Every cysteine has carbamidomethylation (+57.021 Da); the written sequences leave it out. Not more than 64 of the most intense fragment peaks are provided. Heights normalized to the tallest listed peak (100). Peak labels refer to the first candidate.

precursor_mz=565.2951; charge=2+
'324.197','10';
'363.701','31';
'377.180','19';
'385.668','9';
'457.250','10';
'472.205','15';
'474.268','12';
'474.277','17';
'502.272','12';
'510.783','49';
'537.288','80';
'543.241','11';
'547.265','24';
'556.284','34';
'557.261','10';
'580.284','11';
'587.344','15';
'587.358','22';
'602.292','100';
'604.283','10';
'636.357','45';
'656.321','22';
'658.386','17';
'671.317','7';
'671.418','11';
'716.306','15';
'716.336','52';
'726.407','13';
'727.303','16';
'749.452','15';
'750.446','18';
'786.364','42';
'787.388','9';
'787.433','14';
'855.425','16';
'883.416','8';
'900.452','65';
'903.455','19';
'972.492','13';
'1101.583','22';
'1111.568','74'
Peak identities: 472.205: b4, 474.268: y5, 543.241: b5, 556.284: parent-H2O++, 587.358: y6, 656.321: b6, 658.386: y7, 787.433: y8, 855.425: b9
Best match: K(+27.99)ADEALGAAQK - 0.60; else (+27.99)-KADEALGAAQK - 0.10; else other - 0.30
Neutral mass: 1128.576 Da

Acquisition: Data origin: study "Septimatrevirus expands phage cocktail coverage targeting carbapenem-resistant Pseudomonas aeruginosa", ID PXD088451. Cleaved with trypsin. Acquisition was done on timsTOF HT.